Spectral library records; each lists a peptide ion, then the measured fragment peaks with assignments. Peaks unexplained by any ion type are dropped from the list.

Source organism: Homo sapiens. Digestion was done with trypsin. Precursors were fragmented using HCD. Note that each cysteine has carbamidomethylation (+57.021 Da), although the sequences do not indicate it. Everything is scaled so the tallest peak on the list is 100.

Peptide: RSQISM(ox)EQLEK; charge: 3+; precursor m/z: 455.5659
129.103		15 y1-H2O
130.087		18 y1-NH3
147.113		19 y1
226.130		2 b2-H2O
235.075		3 int. SM(ox)
240.099		6 int. EQ-H2O
243.134		4 int. LE
244.142		14 b2
258.110		3 int. EQ
258.145		10 y2-H2O
276.156		7 y2
344.205		17 a3
372.200		100 b3
389.241		10 y3
405.145		2 int. M(ox)EQ
457.289		31 a4
485.284		37 b4
499.289		4 y4-H2O
500.276		6 y4-NH3
517.300		5 y4
554.307		11 b5-H2O
572.321		6 b5
628.331		8 y5-H2O
646.339		11 y5
719.352		3 b6
729.382		6 y6-CH4SO
793.378		7 y6
816.411		5 y7-CH4SO
880.410		5 y7
Chance of being right: 0.99

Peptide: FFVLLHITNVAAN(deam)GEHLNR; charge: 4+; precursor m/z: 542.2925
110.072		9 Imm-H
120.081		100 Imm-F
185.165		4 int. VL-CO
213.159		4 int. VL
216.098		6 int. TN
219.149		4 int. FV-CO
223.155		6 int. LH-CO
247.144		4 int. FV
251.150		11 int. LH
267.149		52 a2
270.156		7 y4++
289.161		6 y2
295.144		21 b2
363.187		12 y6++
364.234		7 int. LLH
402.247		8 y3
420.701		23 y7++
456.220		12 y8++
463.303		6 int. VLLH
491.739		9 y9++
516.263		8 y14+++
539.305		12 y4
553.958		3 y15+++
624.675		4 y17+++
625.008		5 y17+++ isotope
648.820		4 y12++
668.353		4 y5
725.368		19 y6
773.890		4 y14++
823.372		4 y7-NH3
840.395		36 y7
911.432		33 y8
982.470		14 y9
Chance of being right: 0.99